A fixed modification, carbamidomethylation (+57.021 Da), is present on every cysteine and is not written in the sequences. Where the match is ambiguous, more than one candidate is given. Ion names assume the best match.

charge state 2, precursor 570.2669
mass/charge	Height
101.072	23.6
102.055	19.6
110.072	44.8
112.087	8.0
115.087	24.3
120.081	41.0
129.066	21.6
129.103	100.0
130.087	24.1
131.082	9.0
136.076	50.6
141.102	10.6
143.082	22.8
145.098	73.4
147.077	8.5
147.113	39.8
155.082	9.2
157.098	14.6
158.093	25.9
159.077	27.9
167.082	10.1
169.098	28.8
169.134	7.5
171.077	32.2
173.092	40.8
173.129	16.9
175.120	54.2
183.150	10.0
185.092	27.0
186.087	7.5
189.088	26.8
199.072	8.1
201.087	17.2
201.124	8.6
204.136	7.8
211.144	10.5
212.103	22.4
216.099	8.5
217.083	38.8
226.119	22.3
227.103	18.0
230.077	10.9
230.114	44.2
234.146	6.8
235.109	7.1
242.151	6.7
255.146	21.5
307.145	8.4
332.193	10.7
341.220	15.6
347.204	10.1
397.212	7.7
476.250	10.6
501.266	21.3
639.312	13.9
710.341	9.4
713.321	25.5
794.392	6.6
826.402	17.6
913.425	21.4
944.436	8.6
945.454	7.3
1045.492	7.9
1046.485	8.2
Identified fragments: y1 +K (147.113) | y3 +NA (332.193) | y7 (794.392) | b2 +TD (217.083) | y1-H2O (129.103) | y1-NH3 (130.087) | y2-NH3 (201.124) | b2-H2O (199.072) | a2 (189.088) | Imm-E (102.055) | Imm-Y (136.076)
Plausible peptides:
1. TDEDAYLNAK | probable
Mods: none | Error: +4.4 ppm | Explained intensity: 25% | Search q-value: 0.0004 | From protein: Fimbrin (fim, Q7RVP7) | Species: Neurospora crassa | Precursor neutral mass: 1138.519 Da

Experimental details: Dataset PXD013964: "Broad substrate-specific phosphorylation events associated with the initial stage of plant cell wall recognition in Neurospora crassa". The sample was sourced from Neurospora crassa. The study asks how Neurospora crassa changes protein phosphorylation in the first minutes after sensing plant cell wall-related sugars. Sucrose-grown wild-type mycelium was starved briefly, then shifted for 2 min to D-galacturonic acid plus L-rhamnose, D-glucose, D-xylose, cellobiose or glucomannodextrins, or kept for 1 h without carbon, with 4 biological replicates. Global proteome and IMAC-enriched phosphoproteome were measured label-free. Sample conditions: strain: FGSC 2489; genotype: wild type; medium: Vogel's salts, pre-grown on 2% sucrose; treatment: cellobiose; dose: 0.5%; time: 2 minute. The peptides come from proteins digested with trypsin. MS used: Q Exactive.